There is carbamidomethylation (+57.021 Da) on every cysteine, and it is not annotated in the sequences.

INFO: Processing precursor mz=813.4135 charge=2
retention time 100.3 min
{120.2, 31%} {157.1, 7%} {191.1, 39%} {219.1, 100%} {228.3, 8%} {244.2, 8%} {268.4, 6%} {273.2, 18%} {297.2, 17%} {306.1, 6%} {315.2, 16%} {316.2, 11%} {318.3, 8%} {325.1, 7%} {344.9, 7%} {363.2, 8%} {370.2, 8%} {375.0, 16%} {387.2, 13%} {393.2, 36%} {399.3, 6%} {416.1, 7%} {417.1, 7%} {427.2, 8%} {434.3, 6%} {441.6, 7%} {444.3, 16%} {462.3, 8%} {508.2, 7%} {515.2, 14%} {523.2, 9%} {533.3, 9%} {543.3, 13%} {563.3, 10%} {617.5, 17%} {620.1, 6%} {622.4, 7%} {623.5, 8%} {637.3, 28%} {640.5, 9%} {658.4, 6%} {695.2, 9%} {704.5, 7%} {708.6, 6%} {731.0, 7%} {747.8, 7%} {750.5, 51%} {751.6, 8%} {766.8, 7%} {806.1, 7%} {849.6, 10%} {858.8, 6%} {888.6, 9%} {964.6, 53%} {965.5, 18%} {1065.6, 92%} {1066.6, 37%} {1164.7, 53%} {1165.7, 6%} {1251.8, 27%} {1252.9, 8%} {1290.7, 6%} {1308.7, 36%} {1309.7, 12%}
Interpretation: FAVGSVTDVIEDAFR (0.99)
Modified residues: none
Chemical formula: C73H112N18O24
Calculated mass: 1624.8097 Da
Matched intensity: 69%
Bonds covered: 11 of 14
Protein's organism: Methylorubrum extorquens
Observed mass: 1624.812 Da
Order taken from the database: F1-A2, A13-R15
Peaks accounted for:
{120.2, 31%}(unknown) {157.1, 7%}(y1-H2O+) {191.1, 39%}(a2+) {219.1, 100%}(b2+) {228.3, 8%}(unknown) {244.2, 8%}(unknown) {268.4, 6%}(unknown) {273.2, 18%}(unknown) {297.2, 17%}(unknown) {306.1, 6%}(unknown) {315.2, 16%}(unknown) {316.2, 11%}(unknown) {318.3, 8%}(b3+) {325.1, 7%}(unknown) {344.9, 7%}(unknown) {363.2, 8%}(unknown) {370.2, 8%}(unknown) {375.0, 16%}(unknown) {387.2, 13%}(unknown) {393.2, 36%}(y3+) {399.3, 6%}(unknown) {416.1, 7%}(unknown) {417.1, 7%}(unknown) {427.2, 8%}(unknown) {434.3, 6%}(a5+) {441.6, 7%}(unknown) {444.3, 16%}(b5-H2O+) {462.3, 8%}(b5+) {508.2, 7%}(y4+) {515.2, 14%}(unknown) {523.2, 9%}(unknown) {533.3, 9%}(a6+ or y9++) {543.3, 13%}(b6-H2O+) {563.3, 10%}(unknown) {617.5, 17%}(y11-H2O++) {620.1, 6%}(unknown) {622.4, 7%}(unknown) {623.5, 8%}(unknown) {637.3, 28%}(y5+) {640.5, 9%}(unknown) {658.4, 6%}(unknown) {695.2, 9%}(unknown) {704.5, 7%}(y13++) {708.6, 6%}(unknown) {731.0, 7%}(y14-H2O++) {747.8, 7%}(unknown) {750.5, 51%}(y6+) {751.6, 8%}(y6+ 13C) {766.8, 7%}(unknown) {806.1, 7%}(unknown) {849.6, 10%}(y7+) {858.8, 6%}(unknown) {888.6, 9%}(unknown) {964.6, 53%}(y8+) {965.5, 18%}(y8+ 13C) {1065.6, 92%}(y9+) {1066.6, 37%}(y9+ 13C) {1164.7, 53%}(y10+) {1165.7, 6%}(y10+ 13C) {1251.8, 27%}(y11+) {1252.9, 8%}(y11+ 13C) {1290.7, 6%}(y12-H2O+) {1308.7, 36%}(y12+) {1309.7, 12%}(y12+ 13C)

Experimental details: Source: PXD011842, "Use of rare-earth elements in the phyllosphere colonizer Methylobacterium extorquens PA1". organism=Methylorubrum extorquens PA1. Protease: trypsin. Measured on Orbitrap Fusion (HCD). Low-resolution MS/MS; allow 0.5 m/z on fragment masses.